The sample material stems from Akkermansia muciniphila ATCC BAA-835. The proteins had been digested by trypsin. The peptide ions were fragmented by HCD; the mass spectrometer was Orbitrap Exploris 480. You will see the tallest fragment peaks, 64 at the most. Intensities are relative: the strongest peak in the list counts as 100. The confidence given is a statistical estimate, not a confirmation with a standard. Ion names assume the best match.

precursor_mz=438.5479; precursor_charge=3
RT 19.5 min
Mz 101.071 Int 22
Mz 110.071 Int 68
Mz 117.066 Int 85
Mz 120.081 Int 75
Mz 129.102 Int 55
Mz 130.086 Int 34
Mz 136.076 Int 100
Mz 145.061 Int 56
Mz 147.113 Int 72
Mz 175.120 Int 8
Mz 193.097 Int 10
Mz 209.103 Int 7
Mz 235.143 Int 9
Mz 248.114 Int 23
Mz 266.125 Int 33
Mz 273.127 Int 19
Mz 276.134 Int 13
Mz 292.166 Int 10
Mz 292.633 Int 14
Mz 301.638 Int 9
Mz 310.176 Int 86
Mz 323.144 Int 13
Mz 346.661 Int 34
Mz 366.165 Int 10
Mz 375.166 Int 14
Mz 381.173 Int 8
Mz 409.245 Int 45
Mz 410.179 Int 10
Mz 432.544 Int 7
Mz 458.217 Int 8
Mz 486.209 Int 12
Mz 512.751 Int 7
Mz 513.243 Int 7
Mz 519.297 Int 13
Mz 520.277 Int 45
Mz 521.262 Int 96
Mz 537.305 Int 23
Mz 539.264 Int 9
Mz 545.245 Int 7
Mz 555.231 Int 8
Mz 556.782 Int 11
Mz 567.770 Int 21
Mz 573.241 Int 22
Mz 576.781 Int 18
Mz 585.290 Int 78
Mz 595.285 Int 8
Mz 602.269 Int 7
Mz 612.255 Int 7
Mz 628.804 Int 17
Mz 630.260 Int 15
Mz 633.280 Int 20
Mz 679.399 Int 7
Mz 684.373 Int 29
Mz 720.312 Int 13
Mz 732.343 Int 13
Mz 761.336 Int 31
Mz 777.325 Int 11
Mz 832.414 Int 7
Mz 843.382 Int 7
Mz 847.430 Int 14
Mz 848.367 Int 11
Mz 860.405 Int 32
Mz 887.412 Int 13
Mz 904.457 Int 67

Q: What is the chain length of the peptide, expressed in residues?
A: Peptide length = 12 residues.

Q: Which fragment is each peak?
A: 147.113 is y1; 310.176 is y2; 409.245 is y3; 537.305 is y4; 684.373 is y5; 847.430 is y6; 904.457 is y7; 521.262 is y8++; 556.782 is y9++; 585.290 is y10++; 628.804 is y11++; 145.061 is b2; 410.179 is b5; 630.260 is b7; 777.325 is b8; 129.102 is y1-H2O; 130.086 is y1-NH3; 292.166 is y2-H2O; 519.297 is y4-H2O; 520.277 is y4-NH3; 512.751 is y8-NH3++; 576.781 is y10-NH3++; 612.255 is b7-H2O; 117.066 is a2; 602.269 is a7; 432.544 is prec-H2O+++; 209.103 is int(AH); 266.125 is int(GAH); 276.134 is int(FQ); 323.144 is int(GAHG); 101.071 is imm. Q; 110.071 is imm. H; 120.081 is imm. F; 136.076 is imm. Y

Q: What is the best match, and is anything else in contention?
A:
1. GSGAHGYFQVYK | very strong

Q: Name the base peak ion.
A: Ion: imm. Y. m/z: 136.076. Corresponds to the immonium ion of tyrosine.

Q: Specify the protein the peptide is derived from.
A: Catalase (Amuc_2070, B2UPA8), residues 129 to 140.